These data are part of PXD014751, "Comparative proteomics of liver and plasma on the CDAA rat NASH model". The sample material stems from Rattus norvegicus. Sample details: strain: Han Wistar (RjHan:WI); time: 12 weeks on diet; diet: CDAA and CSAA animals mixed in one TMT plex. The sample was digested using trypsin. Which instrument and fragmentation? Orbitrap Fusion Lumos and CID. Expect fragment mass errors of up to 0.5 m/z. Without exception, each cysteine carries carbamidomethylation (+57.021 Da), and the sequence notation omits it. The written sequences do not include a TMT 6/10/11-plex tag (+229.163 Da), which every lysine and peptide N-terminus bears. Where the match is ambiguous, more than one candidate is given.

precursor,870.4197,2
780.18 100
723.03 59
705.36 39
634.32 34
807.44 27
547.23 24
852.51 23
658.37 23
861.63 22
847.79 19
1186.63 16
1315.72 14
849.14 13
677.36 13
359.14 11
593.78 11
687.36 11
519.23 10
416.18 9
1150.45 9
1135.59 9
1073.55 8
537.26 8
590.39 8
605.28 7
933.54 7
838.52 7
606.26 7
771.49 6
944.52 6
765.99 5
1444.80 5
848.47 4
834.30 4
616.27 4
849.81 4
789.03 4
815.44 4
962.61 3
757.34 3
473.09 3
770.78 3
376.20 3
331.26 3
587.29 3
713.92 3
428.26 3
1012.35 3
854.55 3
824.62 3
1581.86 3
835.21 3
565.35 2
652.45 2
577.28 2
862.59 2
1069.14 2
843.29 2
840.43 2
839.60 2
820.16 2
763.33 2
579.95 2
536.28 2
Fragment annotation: {"428.26": "b2", "565.35": "b3", "652.45": "b4", "815.44": "b5", "944.52": "b6", "1073.55": "b7", "1186.63": "b8", "593.78": "b8^2", "1315.72": "b9", "658.37": "b9^2", "1444.80": "b10", "723.03": "b10^2", "780.18": "b11^2", "536.28": "y4-H2O", "547.23": "b3-H2O", "634.32": "b4-H2O", "861.63": "precursor-H2O^2"}
Peptide: VVHSYEELEENY (secure)
Molecular formula: C75[13C]4H115N16[15N]O27; Monoisotopic mass: 1738.8253 Da; Share of listed intensity explained: 51%; Backbone bonds with an ion: 10 of 11; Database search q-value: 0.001; Taxon: Rattus norvegicus; Neutral mass: 1738.825 Da; Specificity: one end was not made by the enzyme; Stretches of unproven order: V1-V2